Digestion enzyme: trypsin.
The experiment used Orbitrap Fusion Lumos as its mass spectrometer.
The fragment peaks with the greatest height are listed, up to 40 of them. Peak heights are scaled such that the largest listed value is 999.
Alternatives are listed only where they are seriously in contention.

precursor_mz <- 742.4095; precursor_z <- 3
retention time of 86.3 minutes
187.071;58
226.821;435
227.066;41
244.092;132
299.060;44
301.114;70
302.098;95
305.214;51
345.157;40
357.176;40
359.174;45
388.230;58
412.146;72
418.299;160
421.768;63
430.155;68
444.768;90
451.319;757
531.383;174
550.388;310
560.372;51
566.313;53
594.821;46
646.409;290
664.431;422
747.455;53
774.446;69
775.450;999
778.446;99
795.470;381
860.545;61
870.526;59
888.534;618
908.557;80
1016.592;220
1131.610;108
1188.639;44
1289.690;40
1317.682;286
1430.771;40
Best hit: [+304.2071]-LLDEIQDGEIMNVK[+304.2071]
Estimated probability: 0.90
PTMs: a TMTpro tag on the N-terminus and a TMTpro tag on K14 | Formula: C85[13C]14H167N19[15N]4O31S | Calculated mass: 2224.2270 Da | Precursor error: -9.1 ppm | Bonds covered: 13 of 13 | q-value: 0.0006 | Organism: Bdellovibrio bacteriovorus | Measured neutral mass: 2224.207 Da
Interpreted peaks:
- b4, 775.450
- y1, 451.319
- b5, 888.534
- y3, 664.431
- y4, 795.470
- y2, 550.388
- b3, 646.409
- b9, 1317.682
- b6, 1016.592
- b2, 531.383
- b1, 418.299
- internal QD, 244.092
- b7, 1131.610
- y4-17, 778.446
- internal DGE, 302.098
- y5, 908.557
- internal QDG, 301.114
- internal QDGE, 430.155
- a5, 860.545
- b5-18, 870.526
- internal GE, 187.071
- a4, 747.455
- tag ion, 305.214
- internal IMN, 359.174
- b8, 1188.639
- internal IQD, 357.176
- a9, 1289.690
- internal MNV, 345.157
- b10, 1430.771